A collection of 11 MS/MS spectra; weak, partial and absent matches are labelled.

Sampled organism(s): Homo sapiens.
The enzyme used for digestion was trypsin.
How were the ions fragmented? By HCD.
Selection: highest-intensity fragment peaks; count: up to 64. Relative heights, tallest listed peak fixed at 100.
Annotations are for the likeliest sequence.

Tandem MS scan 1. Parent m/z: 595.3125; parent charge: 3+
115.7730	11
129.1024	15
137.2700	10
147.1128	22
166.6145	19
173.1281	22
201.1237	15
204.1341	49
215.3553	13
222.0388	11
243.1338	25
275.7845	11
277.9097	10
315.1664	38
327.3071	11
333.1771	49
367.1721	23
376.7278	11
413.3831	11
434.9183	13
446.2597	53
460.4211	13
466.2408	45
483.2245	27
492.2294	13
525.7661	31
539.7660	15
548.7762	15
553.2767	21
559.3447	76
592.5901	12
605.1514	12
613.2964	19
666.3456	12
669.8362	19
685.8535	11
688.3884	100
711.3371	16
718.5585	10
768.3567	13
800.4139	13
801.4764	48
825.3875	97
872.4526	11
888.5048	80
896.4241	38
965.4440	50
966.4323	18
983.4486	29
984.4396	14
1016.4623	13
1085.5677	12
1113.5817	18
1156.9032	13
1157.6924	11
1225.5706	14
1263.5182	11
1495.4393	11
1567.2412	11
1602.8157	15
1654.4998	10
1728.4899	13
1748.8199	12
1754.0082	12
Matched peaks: 147.11 = y1, 204.13 = y2, 333.18 = y3, 446.26 = y4, 559.34 = y5, 688.39 = y6, 801.48 = y7, 888.50 = y8, 367.17 = b3, 466.24 = b4, 553.28 = b5, 711.34 = b7, 768.36 = b8, 825.39 = b9, 896.42 = b10, 983.45 = b11, 492.23 = b11^2, 548.78 = b12^2, 1225.57 = b13, 613.30 = b13^2, 669.84 = b14^2, 129.10 = y1-H2O, 315.17 = y3-H2O, 1113.58 = y12-NH3, 965.44 = b11-H2O, 483.22 = b11-H2O^2, 539.77 = b12-H2O^2, 173.13 = internal-SL-CO, 201.12 = internal-SL, 243.13 = internal-LE
Peptide call: (+43.01)-VSHVSTGGGASLELLEGK (0.99)

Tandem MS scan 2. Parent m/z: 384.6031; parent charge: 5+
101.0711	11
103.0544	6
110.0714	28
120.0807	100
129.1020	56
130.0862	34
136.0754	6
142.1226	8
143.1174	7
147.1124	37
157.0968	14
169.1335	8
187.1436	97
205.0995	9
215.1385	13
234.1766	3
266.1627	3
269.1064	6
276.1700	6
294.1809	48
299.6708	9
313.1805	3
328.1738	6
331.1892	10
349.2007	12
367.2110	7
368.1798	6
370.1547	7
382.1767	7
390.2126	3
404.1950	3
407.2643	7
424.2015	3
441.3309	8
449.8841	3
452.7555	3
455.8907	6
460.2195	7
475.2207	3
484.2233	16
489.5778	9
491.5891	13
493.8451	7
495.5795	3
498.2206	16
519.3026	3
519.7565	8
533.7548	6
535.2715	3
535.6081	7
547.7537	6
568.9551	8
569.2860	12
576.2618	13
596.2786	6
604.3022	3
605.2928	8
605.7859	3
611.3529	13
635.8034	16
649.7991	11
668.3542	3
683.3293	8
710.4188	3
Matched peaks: 147.11 = y1, 294.18 = y2, 407.26 = y3, 611.35 = y5, 710.42 = y6, 452.76 = y8^2, 604.30 = y11^2, 668.35 = y12^2, 491.59 = y13^3, 535.27 = y14^3, 568.96 = y15^3, 215.14 = b2, 683.33 = b13^2, 455.89 = b13^3, 129.10 = y1-H2O, 130.09 = y1-NH3, 276.17 = y2-H2O, 596.28 = b11-H2O^2, 187.14 = a2, 157.10 = internal-VG, 266.16 = internal-HK, 269.11 = internal-MH, 370.15 = internal-TMH, 110.07 = imm H, 120.08 = imm F, 569.29 = y15^3 iso1
Peptide call: TITMHKDSTGHVGFIFK (0.99)

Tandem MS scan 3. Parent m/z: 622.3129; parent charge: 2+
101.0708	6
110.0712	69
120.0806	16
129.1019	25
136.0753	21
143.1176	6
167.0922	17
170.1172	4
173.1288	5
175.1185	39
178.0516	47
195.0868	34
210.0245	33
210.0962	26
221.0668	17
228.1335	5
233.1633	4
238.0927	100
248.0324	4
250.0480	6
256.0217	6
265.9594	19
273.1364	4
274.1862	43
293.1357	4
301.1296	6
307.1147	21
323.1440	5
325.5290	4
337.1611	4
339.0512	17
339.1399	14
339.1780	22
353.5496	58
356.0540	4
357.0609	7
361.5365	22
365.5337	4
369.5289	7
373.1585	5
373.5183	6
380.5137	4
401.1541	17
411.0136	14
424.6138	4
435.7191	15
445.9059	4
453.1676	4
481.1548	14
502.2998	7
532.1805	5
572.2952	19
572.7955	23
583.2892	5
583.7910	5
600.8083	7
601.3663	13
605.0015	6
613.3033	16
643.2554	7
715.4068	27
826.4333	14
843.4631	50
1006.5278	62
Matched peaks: 175.12 = y1, 274.19 = y2, 502.30 = y4, 601.37 = y5, 715.41 = y6, 843.46 = y7, 1006.53 = y8, 572.30 = y9^2, 238.09 = b2, 401.15 = b3, 643.26 = b5, 826.43 = y7-NH3, 210.10 = a2, 373.16 = a3, 613.30 = p-H2O^2, 301.13 = internal-HY, 101.07 = imm Q, 110.07 = imm H, 136.08 = imm Y, 572.80 = y9^2 iso1
Peptide call: (+43.01)-GHYQNVVEVR (0.99)

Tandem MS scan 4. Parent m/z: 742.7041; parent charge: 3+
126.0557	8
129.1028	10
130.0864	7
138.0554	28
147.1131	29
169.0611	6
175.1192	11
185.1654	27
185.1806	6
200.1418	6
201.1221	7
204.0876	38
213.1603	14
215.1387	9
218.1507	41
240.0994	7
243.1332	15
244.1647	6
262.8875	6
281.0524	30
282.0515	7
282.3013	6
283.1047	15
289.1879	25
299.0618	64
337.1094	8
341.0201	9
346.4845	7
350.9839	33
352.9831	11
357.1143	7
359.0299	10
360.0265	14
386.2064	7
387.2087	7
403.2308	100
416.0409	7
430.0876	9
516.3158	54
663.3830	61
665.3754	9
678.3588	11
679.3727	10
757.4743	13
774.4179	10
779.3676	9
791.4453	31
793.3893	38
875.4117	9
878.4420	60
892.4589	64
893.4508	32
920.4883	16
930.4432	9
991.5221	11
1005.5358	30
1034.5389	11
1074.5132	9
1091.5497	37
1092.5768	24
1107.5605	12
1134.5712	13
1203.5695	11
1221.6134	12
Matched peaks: 147.11 = y1, 218.15 = y2, 289.19 = y3, 403.23 = y4, 516.32 = y5, 663.38 = y6, 791.45 = y7, 920.49 = y8, 1034.54 = y9, 1091.55 = y10, 793.39 = b7, 892.46 = b8, 1005.54 = b9, 1134.57 = b10, 129.10 = y1-H2O, 130.09 = y1-NH3, 200.14 = y2-H2O, 201.12 = y2-NH3, 386.21 = y4-NH3, 774.42 = y7-NH3, 1074.51 = y10-NH3, 1203.57 = y11-NH3, 185.17 = internal-VL-CO, 213.16 = internal-VL, 215.14 = internal-IE-CO, 243.13 = internal-IE
Peptide call: LGEHNIEVLEGNEQFINAAK as its M+1 isotope (0.75); else LGEHNIEVLEGN(+0.98)EQFINAAK (0.10)

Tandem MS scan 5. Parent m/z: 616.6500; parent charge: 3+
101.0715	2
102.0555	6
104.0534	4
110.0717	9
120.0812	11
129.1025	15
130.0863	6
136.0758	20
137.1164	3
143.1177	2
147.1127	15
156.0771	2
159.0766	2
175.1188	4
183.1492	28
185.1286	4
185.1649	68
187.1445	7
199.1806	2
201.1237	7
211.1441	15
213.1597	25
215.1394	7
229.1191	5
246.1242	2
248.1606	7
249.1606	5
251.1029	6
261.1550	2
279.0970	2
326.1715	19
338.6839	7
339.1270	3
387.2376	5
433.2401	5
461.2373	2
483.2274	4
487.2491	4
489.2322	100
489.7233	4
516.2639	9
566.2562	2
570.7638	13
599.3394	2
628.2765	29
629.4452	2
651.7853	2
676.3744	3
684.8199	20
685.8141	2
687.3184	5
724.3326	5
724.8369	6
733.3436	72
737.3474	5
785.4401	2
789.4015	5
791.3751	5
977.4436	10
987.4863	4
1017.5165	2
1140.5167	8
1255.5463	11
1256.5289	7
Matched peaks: 147.11 = y1, 248.16 = y2, 433.24 = y4, 338.68 = y6^2, 977.44 = y9, 489.23 = y9^2, 1140.52 = y10, 570.76 = y10^2, 1255.55 = y11, 628.28 = y11^2, 684.82 = y12^2, 733.34 = y13^2, 129.10 = y1-H2O, 130.09 = y1-NH3, 724.33 = y13-H2O^2, 724.84 = y13-NH3^2, 143.12 = a1, 183.15 = internal-PL-CO, 185.16 = internal-LV-CO, 201.12 = internal-LD-CO, 211.14 = internal-PL, 213.16 = internal-LV, 229.12 = internal-LD, 251.10 = internal-DY-CO, 279.10 = internal-DY, 326.17 = internal-PLD, 102.06 = imm E, 136.08 = imm Y
Peptide call: (+42.01)-KLVPLDYGEDDKNATK (0.80); else K(+42.01)LVPLDYGEDDKNATK (0.20)
These differ only in where the modification sits.

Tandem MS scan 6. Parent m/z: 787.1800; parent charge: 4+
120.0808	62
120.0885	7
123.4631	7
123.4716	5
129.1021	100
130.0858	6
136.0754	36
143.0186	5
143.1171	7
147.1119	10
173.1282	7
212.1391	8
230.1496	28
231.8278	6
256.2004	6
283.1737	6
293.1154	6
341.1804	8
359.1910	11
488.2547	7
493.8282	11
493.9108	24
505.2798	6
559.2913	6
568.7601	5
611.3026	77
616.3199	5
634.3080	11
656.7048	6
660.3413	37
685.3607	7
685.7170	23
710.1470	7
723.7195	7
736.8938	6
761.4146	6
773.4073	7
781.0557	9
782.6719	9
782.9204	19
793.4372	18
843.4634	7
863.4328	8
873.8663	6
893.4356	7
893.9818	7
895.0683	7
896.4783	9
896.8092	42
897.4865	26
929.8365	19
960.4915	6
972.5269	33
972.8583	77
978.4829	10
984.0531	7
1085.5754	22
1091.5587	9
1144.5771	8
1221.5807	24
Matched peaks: 488.25 = y5, 559.29 = y6, 660.34 = y7, 616.32 = y12^2, 736.89 = y14^2, 793.44 = y15^2, 984.05 = y19^2, 723.72 = y21^3, 761.41 = y22^3, 896.48 = y25^3, 972.53 = y27^3, 230.15 = b2, 359.19 = b3, 1091.56 = b9, 212.14 = b2-H2O, 341.18 = b3-H2O, 782.67 = p-NH3^4, 283.17 = internal-PGK, 136.08 = imm Y, 782.92 = p-NH3^4 iso1, 896.81 = y25^3 iso1, 972.86 = y27^3 iso1
Peptide call: TKEVYELLDSPGKVLLQSKDQITAGNAAR as its M+1 isotope (0.90)

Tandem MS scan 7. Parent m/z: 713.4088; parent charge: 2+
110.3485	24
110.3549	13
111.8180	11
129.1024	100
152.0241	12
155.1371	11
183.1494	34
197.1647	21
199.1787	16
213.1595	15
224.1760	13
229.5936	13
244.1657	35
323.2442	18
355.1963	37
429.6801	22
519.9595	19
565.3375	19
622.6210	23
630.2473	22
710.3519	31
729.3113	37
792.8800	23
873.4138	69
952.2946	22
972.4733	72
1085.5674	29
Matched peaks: 244.17 = y2, 710.35 = y6, 873.41 = y7, 972.47 = y8, 1085.57 = y9, 129.10 = y1-H2O, 355.20 = y3-H2O, 323.24 = b3-H2O
Peptide call: KVLIVYAHQ(+0.98)EPK (0.90)

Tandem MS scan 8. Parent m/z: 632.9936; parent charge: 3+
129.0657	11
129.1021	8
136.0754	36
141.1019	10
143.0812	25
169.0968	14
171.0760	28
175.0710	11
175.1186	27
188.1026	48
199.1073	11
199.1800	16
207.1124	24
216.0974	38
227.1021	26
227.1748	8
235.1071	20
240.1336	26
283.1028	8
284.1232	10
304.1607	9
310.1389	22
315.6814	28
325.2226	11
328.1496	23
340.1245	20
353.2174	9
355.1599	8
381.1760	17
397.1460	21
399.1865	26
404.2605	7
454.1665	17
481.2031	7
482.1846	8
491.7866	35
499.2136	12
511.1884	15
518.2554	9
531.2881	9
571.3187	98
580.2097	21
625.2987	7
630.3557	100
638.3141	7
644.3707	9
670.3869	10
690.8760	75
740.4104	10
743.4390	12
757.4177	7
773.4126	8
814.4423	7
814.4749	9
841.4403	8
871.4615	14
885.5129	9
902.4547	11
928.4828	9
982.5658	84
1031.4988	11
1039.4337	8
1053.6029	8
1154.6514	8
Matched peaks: 175.12 = y1, 404.26 = y3, 630.36 = y5, 315.68 = y5^2, 743.44 = y6, 814.47 = y7, 885.51 = y8, 982.57 = y9, 491.79 = y9^2, 1053.60 = y10, 1154.65 = y11, 690.88 = y13^2, 740.41 = y14^2, 841.44 = y16^2, 216.10 = b2, 499.21 = b5-H2O, 188.10 = a2, 141.10 = internal-AP-CO, 143.08 = internal-AA, 169.10 = internal-AP, 199.11 = internal-PE-CO, 227.10 = internal-PE, 240.13 = internal-APA, 310.14 = internal-PET-H2O, 328.15 = internal-PET, 353.22 = internal-PAAI, 399.19 = internal-N(+0.98)SVP
Peptide call: NTN(+0.98)SVPETAPAAIPETKR (0.98)

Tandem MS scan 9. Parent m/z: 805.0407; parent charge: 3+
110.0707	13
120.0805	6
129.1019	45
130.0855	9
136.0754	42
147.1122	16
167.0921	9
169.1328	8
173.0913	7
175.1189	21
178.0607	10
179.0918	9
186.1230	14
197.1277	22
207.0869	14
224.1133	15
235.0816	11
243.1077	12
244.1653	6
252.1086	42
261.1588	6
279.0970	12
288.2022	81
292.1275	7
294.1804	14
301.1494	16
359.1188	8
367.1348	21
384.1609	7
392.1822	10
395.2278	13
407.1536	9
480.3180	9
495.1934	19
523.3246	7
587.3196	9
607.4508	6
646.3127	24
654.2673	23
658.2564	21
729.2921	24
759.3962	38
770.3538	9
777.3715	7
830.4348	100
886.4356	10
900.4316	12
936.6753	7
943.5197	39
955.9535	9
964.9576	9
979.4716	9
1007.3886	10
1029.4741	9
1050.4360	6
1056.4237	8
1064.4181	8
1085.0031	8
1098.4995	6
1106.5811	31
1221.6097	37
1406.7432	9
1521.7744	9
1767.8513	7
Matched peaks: 175.12 = y1, 288.20 = y2, 646.31 = y5, 759.40 = y6, 830.43 = y7, 943.52 = y8, 1106.58 = y9, 1221.61 = y10, 658.26 = b5, 729.29 = b6, 1007.39 = b8, 654.27 = b11^2, 495.19 = b8-H2O^2, 186.12 = internal-GK, 279.10 = internal-YD, 301.15 = internal-DGK, 359.12 = internal-NED, 392.18 = internal-DYI, 407.15 = internal-AYDG, 110.07 = imm H, 136.08 = imm Y
Peptide call: (+43.01)-GYEQHAYDGKDYIALNEDLR (0.99)

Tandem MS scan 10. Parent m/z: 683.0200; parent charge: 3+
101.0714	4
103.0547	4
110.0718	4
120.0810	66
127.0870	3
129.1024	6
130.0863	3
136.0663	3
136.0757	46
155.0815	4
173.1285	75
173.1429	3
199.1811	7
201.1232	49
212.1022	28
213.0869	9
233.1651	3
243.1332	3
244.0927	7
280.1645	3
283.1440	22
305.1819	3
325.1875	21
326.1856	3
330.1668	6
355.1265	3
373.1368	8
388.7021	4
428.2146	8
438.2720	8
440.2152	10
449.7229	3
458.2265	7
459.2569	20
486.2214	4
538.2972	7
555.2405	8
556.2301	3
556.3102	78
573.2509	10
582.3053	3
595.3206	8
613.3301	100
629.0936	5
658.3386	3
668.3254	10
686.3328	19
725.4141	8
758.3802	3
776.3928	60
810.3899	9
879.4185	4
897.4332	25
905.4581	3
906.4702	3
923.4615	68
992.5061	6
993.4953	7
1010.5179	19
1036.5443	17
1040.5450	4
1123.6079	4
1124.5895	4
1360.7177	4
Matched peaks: 305.18 = y3, 459.26 = y5, 556.31 = y6, 613.33 = y7, 776.39 = y8, 388.70 = y8^2, 923.46 = y9, 1036.54 = y10, 1360.72 = y13, 201.12 = b2, 330.17 = b3, 458.23 = b5, 573.25 = b6, 686.33 = b7, 897.43 = b9, 1010.52 = b10, 1123.61 = b11, 129.10 = y1-H2O, 130.09 = y1-NH3, 538.30 = y6-H2O, 595.32 = y7-H2O, 758.38 = y8-H2O, 905.46 = y9-H2O, 440.22 = b5-H2O, 555.24 = b6-H2O, 668.33 = b7-H2O, 879.42 = b9-H2O, 992.51 = b10-H2O, 993.50 = b10-NH3, 173.13 = a2, 658.34 = a7, 127.09 = internal-GP-CO, 155.08 = internal-GP, 212.10 = internal-PN, 243.13 = internal-LE, 244.09 = internal-GAD, 325.19 = internal-LPN, 373.14 = internal-EGAD, 438.27 = internal-LPNL, 120.08 = imm F, 136.08 = imm Y
Peptide call: SLEGADLPNLLFYGPPGTGK as its M+1 isotope (0.90)

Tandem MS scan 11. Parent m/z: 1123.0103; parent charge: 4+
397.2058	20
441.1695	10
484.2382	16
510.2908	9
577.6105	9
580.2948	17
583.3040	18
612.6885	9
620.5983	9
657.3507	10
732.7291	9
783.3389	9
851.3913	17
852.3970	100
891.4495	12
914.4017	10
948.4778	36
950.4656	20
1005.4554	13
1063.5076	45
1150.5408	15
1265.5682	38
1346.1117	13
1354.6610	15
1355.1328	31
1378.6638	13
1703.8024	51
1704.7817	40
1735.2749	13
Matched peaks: 397.21 = y3, 510.29 = y4, 657.35 = y5, 891.45 = y7, 948.48 = y8, 1063.51 = y9, 1150.54 = y10, 1265.57 = y11, 1378.66 = y12, 1703.80 = y15, 852.40 = y15^2, 1704.78 = b30-H2O^2
Peptide call: (+42.01)-GFYPSDISVEWESNGQPENNYKTTPPMLDSDGSFFLYSK (0.90)